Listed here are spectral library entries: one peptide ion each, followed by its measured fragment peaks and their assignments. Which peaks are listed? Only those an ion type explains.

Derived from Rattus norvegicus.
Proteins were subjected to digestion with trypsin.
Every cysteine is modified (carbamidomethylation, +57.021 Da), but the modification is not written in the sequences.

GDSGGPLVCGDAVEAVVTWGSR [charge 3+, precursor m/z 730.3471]
{102.055, 264} (Imm-E)
{143.118, 153} (internal AV-28)
{158.092, 112} (y1-17)
{159.091, 366} (Imm-W)
{171.112, 128} (internal AV)
{175.119, 258} (y1)
{201.086, 107} (internal EA)
{201.123, 197} (internal VT)
{229.118, 200} (internal VE)
{300.191, 98} (internal VVT)
{302.146, 105} (y3-17)
{319.171, 365} (y3)
{333.085, 254} (internal CGD)
{404.122, 192} (internal CGDA)
{488.224, 133} (y4-17)
{505.250, 502} (y4)
{566.255, 104} (b7-18)
{584.264, 130} (b7)
{606.297, 929} (y5)
{683.332, 168} (b8)
{705.365, 1000} (y6)
{804.433, 456} (y7)
{875.471, 430} (y8)
{1004.512, 471} (y9)
{1086.449, 150} (b12)
How sure: 99%